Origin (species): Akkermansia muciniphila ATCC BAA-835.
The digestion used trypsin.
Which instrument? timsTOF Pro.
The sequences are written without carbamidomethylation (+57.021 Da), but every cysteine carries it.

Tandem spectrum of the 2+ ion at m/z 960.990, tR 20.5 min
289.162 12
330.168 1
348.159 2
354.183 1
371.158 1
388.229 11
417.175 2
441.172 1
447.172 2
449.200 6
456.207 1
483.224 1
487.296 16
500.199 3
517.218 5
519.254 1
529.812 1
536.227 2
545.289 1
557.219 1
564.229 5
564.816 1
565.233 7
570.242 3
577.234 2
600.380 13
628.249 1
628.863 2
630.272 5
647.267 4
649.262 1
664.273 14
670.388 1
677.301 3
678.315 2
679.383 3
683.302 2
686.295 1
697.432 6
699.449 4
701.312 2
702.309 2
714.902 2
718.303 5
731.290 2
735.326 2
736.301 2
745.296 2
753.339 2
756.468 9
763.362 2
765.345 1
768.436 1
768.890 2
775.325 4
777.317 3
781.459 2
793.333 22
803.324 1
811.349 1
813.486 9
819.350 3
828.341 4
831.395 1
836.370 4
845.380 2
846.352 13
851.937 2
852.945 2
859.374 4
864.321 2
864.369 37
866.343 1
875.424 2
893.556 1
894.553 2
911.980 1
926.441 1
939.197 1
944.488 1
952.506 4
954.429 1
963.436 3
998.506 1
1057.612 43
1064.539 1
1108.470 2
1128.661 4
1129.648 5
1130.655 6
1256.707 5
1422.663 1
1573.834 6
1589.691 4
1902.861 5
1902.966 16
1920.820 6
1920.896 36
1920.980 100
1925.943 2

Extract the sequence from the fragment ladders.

The neutral mass is 1919.965 Da for the 2+ precursor at m/z 960.990.

For the y series, read from the C-terminus and start from water plus a proton (19.018):
y2 289.162: +270.144 = possibly N + R (order not shown)
y3 388.229: +99.067 = V
y4 487.296: +99.067 = V
y5 600.380: +113.084 = L/I
y6 699.449: +99.069 = V
y7 756.468: +57.019 = G
y8 813.486: +57.018 = G
y10 1057.612: +244.126 = possibly F + P, or L/I + M (order not shown)
y11 1128.661: +71.049 = A
y12 1256.707: +128.046 = Q
y? 1573.834: +317.127 = possibly M + W (order not shown)
Remainder from the last y ion to MH+: 347.14 = an unassigned stretch

For the b series, read from the N-terminus and start from a proton (1.007):
b? 348.159: +347.152 = an unassigned stretch
b? 449.200: +101.041 = T
b? 564.229: +115.029 = D
b? 793.333: +229.104 = possibly Q + T (order not shown)
b? 864.369: +71.036 = A

Across the two ladders, b 564.229 to the complement of y 1256.707: 101.04 = T

Reading, N- to C-terminus: <347.152>TDTQA<244.126>GGVLVV<270.144> (unresolved stretches are given as masses). Leu and Ile weigh the same, so both are written L.

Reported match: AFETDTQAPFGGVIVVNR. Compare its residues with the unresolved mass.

347.152 Da is AFE, whose residues add up to 347.148.
244.126 Da is PF, whose residues add up to 244.121.
270.144 Da is NR, whose residues add up to 270.144.
Total: 1919.974 Da calculated, 1919.965 Da from the precursor.

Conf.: 99%
Peak labels:
289.162,y2
388.229,y3
487.296,y4
600.380,y5
699.449,y6
756.468,y7
813.486,y8
1057.612,y10
1128.661,y11
1256.707,y12
628.863,y12^2
679.383,y13^2
1573.834,y15
851.937,y16^2
348.159,b3
449.200,b4
564.229,b5
793.333,b7
864.369,b8
647.267,b6-18
775.325,b7-18
846.352,b8-18
836.370,a8
1920.980,precursor
447.172,internal ETDT